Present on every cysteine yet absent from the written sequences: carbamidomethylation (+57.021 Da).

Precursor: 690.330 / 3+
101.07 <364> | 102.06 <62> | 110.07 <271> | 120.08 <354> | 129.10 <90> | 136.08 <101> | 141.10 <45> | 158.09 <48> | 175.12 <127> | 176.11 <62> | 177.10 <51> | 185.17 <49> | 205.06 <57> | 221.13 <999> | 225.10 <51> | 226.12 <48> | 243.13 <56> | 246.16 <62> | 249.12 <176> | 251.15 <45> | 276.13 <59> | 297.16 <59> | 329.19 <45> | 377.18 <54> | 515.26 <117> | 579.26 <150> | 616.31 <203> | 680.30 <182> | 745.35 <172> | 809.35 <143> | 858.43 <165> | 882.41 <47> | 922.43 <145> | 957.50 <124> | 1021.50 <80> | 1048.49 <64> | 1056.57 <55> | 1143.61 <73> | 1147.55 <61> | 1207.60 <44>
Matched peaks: y1 +R 175.12 | y2 +A 246.16 | y5 +GEM[Oxidation] 579.26 | y6 +T 680.30 | y7 +E 809.35 | y8 +L 922.43 | y9 +V 1021.50 | y11 +SV 1207.60 | b2 +TF 249.12 | b3 +Q 377.18 | b9 1048.49 | b10 +V 1147.55 | y1-NH3 158.09 | y3-CH4SO 329.19 | y5-CH4SO 515.26 | y6-CH4SO 616.31 | y7-CH4SO 745.35 | y8-CH4SO 858.43 | y9-CH4SO 957.50 | y10-CH4SO 1056.57 | y11-CH4SO 1143.61 | a2 221.13 | internal HS 225.10 | internal LE 243.13 | internal FQ 276.13 | imm. Q 101.07 | imm. E 102.06 | imm. H 110.07 | imm. F 120.08 | imm. Y 136.08
Plausible peptides: {"TFQYGQHSVVLETGEM[Oxidation]AR": 0.99}
Calculated monoisotopic mass: 2067.9684 Da | Intensity explained: 89% | Bond coverage: 10 of 17 | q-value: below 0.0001 | Residues the ladder does not order: T1-F2, Y4-H7, S8-V9, G14-M16

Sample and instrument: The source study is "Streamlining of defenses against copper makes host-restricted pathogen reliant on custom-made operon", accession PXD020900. The sample was taken from Bordetella bronchiseptica. Sample details: material: cells; medium: Stainer-Scholte medium. Proteins were digested with trypsin. Source instrument: Q Exactive.